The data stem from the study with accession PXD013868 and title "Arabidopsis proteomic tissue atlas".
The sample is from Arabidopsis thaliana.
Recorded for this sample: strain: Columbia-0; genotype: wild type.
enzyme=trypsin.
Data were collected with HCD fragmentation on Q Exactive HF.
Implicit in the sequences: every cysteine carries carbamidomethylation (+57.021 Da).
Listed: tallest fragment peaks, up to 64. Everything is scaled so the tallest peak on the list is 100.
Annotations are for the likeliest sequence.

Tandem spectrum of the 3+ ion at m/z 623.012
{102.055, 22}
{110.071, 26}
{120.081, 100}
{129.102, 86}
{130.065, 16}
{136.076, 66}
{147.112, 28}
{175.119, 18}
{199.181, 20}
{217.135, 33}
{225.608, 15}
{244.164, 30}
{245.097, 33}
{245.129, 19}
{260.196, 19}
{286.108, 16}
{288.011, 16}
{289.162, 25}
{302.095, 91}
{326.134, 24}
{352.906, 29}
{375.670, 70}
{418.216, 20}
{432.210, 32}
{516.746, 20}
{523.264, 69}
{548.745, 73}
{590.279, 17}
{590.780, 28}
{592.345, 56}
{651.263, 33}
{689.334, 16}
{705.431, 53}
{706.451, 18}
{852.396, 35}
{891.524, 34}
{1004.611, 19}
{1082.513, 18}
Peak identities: 147.112 = y1, 244.164 = y2, 592.345 = y5, 705.431 = y6, 891.524 = y8, 1004.611 = y9, 651.263 = b5, 326.134 = b5²⁺, 375.670 = b6²⁺, 432.210 = b7²⁺, 129.102 = y1-H2O, 523.264 = b9-H2O²⁺, 110.071 = immonium H, 120.081 = immonium F, 136.076 = immonium Y
Best hit: DHFNHVILSVLGYKPK
Confidence in the match: 0.99
Monoisotopic mass: 1866.0152 Da | Matched intensity: 54% | Backbone bonds with an ion: 8 of 15 | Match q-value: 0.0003 | Order taken from the database: D1-H5, S9-V10, G12-K14